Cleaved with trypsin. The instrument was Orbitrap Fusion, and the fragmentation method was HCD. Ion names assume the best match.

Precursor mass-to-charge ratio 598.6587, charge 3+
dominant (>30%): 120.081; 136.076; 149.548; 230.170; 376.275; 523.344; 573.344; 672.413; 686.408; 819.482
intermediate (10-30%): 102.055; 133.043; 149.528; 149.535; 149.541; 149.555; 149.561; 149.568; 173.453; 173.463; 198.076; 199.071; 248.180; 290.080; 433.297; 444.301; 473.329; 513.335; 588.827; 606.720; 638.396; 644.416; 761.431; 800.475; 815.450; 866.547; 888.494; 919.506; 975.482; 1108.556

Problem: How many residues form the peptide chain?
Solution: It contains 10 residues.

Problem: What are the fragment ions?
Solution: 102.055 [immonium E], 120.081 [immonium F], 133.043 [immonium C(cam)], 136.076 [immonium Y], 230.170 [whole tag], 290.080 [int(C(+57.02)E)], 376.275 [y1+], 444.301 [b2+], 523.344 [y2+], 573.344 [b3+], 644.416 [a4+], 672.413 [b4+], 686.408 [y3+], 815.450 [y4+], 819.482 [b5+], 975.482 [y5+], 1108.556 [b7+]

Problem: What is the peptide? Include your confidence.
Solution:
1. (+229.16)-TIEVFC(+57.02)EYFK(+229.16) - 0.99

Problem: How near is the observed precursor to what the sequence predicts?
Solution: The calculated m/z is 598.6565, so the error is +3.7 ppm.

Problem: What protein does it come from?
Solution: AP-1 complex subunit mu-2 (AP1M2, Q9Y6Q5), residues 87 to 96.

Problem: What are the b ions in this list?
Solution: b2, b3, b4, b5 and b7.

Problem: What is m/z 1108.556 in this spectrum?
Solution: The peak at m/z 1108.556 belongs to b7+, i.e. the first 7 residues (TIEVFCE), charge 1+.